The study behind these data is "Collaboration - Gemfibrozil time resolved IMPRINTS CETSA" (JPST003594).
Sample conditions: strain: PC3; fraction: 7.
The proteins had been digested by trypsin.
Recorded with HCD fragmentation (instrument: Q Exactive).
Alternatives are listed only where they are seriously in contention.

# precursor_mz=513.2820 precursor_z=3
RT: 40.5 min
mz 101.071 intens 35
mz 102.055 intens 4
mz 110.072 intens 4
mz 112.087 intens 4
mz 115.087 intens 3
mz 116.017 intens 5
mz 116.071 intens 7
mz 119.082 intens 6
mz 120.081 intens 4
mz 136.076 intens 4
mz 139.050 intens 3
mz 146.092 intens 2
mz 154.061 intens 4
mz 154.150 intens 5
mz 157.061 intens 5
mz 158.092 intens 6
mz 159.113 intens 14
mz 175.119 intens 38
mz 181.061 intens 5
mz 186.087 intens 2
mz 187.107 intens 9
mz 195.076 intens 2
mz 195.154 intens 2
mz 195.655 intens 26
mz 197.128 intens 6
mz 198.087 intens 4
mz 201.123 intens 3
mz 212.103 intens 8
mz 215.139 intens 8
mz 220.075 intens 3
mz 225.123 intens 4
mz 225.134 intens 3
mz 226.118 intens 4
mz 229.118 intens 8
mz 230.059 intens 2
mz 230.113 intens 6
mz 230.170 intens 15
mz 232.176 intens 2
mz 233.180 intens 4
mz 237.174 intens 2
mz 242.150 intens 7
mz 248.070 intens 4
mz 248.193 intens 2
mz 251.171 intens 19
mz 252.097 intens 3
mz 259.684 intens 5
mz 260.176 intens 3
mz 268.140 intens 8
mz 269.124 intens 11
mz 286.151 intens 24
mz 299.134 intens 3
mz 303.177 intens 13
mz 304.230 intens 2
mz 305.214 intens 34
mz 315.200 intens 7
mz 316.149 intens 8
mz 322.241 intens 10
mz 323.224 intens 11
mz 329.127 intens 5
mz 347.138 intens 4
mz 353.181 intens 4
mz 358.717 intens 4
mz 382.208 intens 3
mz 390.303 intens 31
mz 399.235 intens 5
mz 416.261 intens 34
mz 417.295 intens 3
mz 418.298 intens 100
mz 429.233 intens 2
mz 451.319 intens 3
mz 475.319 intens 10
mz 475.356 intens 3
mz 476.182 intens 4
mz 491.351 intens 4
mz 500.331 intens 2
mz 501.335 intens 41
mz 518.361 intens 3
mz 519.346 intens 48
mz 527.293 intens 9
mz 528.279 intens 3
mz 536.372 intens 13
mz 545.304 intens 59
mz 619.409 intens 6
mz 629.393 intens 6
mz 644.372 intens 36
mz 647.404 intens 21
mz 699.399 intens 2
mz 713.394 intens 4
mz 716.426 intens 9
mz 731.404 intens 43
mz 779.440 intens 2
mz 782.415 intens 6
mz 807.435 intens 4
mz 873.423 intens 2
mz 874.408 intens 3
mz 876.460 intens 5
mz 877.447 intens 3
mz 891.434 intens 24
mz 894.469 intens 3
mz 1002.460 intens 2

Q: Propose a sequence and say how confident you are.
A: (tmtpro)-ITQC(cam)SVEIQR
Certainty: confident, 99%
Could also be: none close

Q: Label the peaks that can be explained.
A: 101.071 Q immonium, 102.055 E immonium, 112.087 R-17 immonium, 158.092 y1-17, 159.113 internal SV-28, 175.119 y1, 187.107 internal SV, 201.123 internal VE-28, 212.103 internal TQ-18, 220.075 internal C(cam)S-28, 229.118 internal VE, 230.059 internal C(cam)S-18, 230.113 internal TQ, 242.150 internal IQ, 248.070 internal C(cam)S, 286.151 y2-17, 303.177 y2, 305.214 tag ion, 316.149 internal SVE, 329.127 internal C(cam)SV-18, 347.138 internal C(cam)SV, 390.303 a1, 399.235 y3-17, 416.261 y3, 418.298 b1, 429.233 internal SVEI, 476.182 internal C(cam)SVE, 491.351 a2, 501.335 b2-18, 519.346 b2, 527.293 y4-18, 528.279 y4-17, 545.304 y4, 619.409 a3, 629.393 b3-18, 644.372 y5, 647.404 b3, 713.394 y6-18, 731.404 y6, 779.440 a4, 807.435 b4, 873.423 y7-18, 874.408 y7-17, 876.460 b5-18, 877.447 b5-17, 891.434 y7, 894.469 b5, 1002.460 y8-17

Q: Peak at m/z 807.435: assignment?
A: The peak at m/z 807.435 is assigned to b4, which represents the first 4 residues (ITQC), charge 1+.

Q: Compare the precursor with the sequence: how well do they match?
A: Against the calculated m/z of 513.2824, the error is -0.8 ppm.

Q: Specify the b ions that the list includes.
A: b1, b2, b3, b4 and b5.